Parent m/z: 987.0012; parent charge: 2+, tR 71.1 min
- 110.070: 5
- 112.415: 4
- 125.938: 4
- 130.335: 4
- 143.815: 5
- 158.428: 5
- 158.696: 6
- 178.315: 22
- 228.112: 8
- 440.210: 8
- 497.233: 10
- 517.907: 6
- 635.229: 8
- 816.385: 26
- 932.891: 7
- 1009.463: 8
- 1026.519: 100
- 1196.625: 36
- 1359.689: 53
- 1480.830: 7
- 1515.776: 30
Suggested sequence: AEGTVGVYGLPLPATEENR
Estimated probability: 90%
Chemical formula: C86H137N23O30
Error: -1.2 ppm
Explained intensity: 73%
Protein match: Putative URM1 activating enzyme (FGENESH: predicted gene_15.250, A0A0K3CQ27)
Location: 233-251
Taxon: Rhodotorula toruloides
Precursor neutral mass: 1971.988 Da
Residues the ladder does not order: A1-V5, G6-V7, G9-L10, P11-L12, P13-R19
Annotated peaks:
816.385	y7
1026.519	y9
1196.625	y11
1359.689	y12
1515.776	y14
440.210	b5-H2O
497.233	b6-H2O

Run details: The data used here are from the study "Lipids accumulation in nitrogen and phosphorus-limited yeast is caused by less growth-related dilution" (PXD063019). Species in the dataset: Yarrowia lipolytica and Rhodotorula toruloides. Experimental condition: strain: IFO0880; material: cells; method: label-free data-dependent acquisition, Orbitrap Fusion Lumos. Protease for the digest: trypsin. Note that fragmentation was by HCD.